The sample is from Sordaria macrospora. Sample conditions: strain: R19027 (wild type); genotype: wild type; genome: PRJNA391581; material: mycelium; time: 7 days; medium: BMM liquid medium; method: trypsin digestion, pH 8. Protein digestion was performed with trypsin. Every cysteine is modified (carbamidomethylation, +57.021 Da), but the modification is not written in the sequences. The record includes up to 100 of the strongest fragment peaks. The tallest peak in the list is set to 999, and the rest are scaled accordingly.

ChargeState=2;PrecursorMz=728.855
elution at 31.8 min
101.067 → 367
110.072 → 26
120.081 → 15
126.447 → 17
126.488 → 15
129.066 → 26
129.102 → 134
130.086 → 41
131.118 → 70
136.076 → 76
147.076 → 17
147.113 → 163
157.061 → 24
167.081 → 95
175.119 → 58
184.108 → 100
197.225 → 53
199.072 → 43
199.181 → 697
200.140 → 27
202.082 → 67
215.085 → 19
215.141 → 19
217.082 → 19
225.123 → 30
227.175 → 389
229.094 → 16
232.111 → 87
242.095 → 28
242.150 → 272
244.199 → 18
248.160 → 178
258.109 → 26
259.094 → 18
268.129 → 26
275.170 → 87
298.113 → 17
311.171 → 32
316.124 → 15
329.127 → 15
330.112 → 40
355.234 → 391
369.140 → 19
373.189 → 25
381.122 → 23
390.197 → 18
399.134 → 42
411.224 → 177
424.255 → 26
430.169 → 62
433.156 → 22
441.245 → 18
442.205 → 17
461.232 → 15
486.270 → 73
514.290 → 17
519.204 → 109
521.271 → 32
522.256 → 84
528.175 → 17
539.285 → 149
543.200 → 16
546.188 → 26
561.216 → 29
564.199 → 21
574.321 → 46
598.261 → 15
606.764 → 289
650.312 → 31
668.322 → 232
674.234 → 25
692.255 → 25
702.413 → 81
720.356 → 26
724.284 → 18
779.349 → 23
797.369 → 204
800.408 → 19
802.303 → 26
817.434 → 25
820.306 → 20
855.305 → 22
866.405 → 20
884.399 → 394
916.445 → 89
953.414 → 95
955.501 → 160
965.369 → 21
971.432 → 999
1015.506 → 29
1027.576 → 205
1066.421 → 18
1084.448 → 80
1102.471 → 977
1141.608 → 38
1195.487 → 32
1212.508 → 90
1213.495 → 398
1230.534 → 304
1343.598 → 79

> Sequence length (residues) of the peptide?
12 residues long.

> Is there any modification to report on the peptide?
No reportable modification.

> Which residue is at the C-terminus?
Lysine (K).

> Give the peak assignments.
[(147.113, "y1 +K"), (248.160, "y2 +T"), (411.224, "y3 +Y"), (539.285, "y4 +Q"), (668.322, "y5 +E"), (797.369, "y6 +E"), (884.399, "y7 +S"), (971.432, "y8 +S"), (1102.471, "y9 +M"), (1230.534, "y10 +Q"), (1343.598, "y11 +L"), (227.175, "b2 +IL"), (355.234, "b3 +Q"), (486.270, "b4 +M"), (129.102, "y1-H2O"), (130.086, "y1-NH3"), (521.271, "y4-H2O"), (522.256, "y4-NH3"), (650.312, "y5-H2O"), (779.349, "y6-H2O"), (953.414, "y8-H2O"), (1084.448, "y9-H2O"), (1212.508, "y10-H2O"), (1213.495, "y10-NH3"), (606.764, "y10-H2O++"), (199.181, "a2"), (199.072, "SE-H2O internal"), (217.082, "SE internal"), (242.150, "LQ internal"), (258.109, "EQ internal"), (259.094, "EE internal"), (373.189, "LQM internal"), (433.156, "SSEE internal"), (136.076, "immonium Y")]

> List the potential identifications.
ILQMSSEEQYTK (prob. 99%)

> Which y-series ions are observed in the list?
y1, y2, y3, y4, y5, y6, y7, y8, y9, y10 and y11.

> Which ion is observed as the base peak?
That's y8 at m/z 971.432, in other words the last 8 residues (SSEEQYTK), charge 1+.

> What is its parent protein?
RmlD-like substrate binding domain-containing protein (SMACR_03246, A0A8S8ZUG2), residues 327 to 338.